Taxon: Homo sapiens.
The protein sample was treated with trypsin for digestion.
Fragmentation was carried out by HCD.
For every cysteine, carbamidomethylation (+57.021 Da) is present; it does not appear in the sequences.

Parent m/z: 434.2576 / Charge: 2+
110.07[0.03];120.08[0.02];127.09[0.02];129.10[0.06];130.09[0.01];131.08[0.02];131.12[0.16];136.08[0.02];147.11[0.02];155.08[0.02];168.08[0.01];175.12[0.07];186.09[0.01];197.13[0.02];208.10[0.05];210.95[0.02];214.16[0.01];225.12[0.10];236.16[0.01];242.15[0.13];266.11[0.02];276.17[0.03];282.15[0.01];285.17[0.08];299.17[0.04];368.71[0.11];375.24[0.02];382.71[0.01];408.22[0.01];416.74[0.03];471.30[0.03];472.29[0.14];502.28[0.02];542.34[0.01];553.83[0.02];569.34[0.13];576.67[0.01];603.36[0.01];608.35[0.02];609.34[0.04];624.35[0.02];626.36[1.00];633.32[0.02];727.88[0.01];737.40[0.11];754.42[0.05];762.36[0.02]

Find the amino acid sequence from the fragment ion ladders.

The precursor, m/z 434.2576 with charge state 2+, has neutral mass 866.501 Da.

y fragments, read from the C-terminus, starting with one water and one proton (19.018):
y1 175.12: +156.10 = R
y2 276.17: +101.05 = T
y3 375.24: +99.07 = V
y4 472.29: +97.05 = P
y5 569.34: +97.05 = P
y6 626.36: +57.02 = G
y7 754.42: +128.06 = Q
Last y ion to whole peptide (MH+): 113.09 = L/I

b-ion ladder, read starting at the N-terminus, from a single proton (1.007):
b2 242.15: +241.14 = a gap (could be L/I + Q, in either order)
b3 299.17: +57.02 = G

The matched sequence, LQGPPVTR, has a theoretical mass of 866.497 Da. Telling L from I takes more than these masses.

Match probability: 0.99
Assignments: {"int GP-CO": 127.09, "int GP": 155.08, "y1": 175.12, "int QG": 186.09, "int PV": 197.13, "a2": 214.16, "b2-NH3": 225.12, "b2": 242.15, "y2": 276.17, "b3-NH3": 282.15, "y5++": 285.17, "b3": 299.17, "y7-H2O++": 368.71, "y3": 375.24, "y4": 472.29, "y5": 569.34, "y6-H2O": 608.35, "y6-NH3": 609.34, "y6": 626.36, "y7-NH3": 737.40, "y7": 754.42}